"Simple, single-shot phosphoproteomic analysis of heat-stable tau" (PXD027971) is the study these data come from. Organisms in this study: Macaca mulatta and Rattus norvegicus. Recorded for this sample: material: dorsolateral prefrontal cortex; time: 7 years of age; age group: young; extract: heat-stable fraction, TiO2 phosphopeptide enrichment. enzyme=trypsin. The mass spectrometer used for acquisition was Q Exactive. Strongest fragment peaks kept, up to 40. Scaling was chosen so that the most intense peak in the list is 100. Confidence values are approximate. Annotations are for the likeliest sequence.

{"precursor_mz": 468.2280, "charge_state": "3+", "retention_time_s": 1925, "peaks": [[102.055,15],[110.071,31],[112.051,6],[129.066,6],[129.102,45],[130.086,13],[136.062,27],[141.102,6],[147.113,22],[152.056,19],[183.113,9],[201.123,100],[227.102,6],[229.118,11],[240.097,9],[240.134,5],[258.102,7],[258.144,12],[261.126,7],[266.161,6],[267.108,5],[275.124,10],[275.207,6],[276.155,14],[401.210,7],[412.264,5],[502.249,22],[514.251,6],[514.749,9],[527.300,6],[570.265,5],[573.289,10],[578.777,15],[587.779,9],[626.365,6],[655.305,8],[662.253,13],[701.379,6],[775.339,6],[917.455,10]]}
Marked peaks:
  102.055 E immonium
  129.102 y1-H2O
  130.086 y1-NH3
  147.113 y1
  201.123 a2
  227.102 internal PE
  229.118 b2
  258.144 y2-H2O
  276.155 y2
  502.249 y4
  514.251 y9-H2O++
  514.749 y9-NH3++
  573.289 y5
  578.777 y10-H2O++
  587.779 y10++
  701.379 y6
  917.455 y8
Likeliest peptide: DLEQTDKAPEQ[Deamidated]K
P(correct): 0.99
Mods: deamidation on Q11
Monoisotopic mass: 1401.6624 Da
Precursor error: -0.1 ppm
Share of listed intensity explained: 60%
Order taken from the database: D1-L2, E3-Q4, T5-D6, P9-E10